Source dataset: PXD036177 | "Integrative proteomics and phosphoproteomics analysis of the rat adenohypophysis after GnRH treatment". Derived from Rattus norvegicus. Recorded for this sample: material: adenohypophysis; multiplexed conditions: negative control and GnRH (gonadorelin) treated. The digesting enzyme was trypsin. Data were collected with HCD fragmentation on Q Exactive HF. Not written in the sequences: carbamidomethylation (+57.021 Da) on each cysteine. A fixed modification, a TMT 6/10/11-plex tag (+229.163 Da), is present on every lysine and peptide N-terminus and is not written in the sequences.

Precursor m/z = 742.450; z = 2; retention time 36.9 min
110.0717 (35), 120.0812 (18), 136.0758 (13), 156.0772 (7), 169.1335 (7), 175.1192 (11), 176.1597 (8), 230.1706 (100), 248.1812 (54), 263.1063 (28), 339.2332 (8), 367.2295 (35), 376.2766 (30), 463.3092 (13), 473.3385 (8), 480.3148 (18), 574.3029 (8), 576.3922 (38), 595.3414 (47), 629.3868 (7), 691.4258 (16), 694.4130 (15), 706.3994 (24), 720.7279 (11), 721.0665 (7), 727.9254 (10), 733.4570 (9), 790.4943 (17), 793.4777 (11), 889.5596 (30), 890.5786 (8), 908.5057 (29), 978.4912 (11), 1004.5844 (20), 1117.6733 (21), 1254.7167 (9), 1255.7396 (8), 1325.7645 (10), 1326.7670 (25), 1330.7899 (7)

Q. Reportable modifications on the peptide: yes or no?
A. No, none.

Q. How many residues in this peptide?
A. Peptide length = 9 residues.

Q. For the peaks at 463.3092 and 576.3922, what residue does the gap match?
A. A difference of 113.0830 is observed; it matches leucine or isoleucine (L/I), residue mass 113.0841.

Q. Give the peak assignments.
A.
- Imm-H, 110.0717
- intact tag, 230.1706
- a1, 339.2332
- b1, 367.2295
- y1, 376.2766
- y2, 463.3092
- b2, 480.3148
- y3, 576.3922
- b3, 595.3414
- y4, 691.4258
- b4, 694.4130
- y5, 790.4943
- b5, 793.4777
- y6, 889.5596
- b6, 908.5057
- y7, 1004.5844
- y8, 1117.6733

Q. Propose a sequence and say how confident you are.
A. HLDVVDLSK - 99%

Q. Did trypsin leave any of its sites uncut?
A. It has none.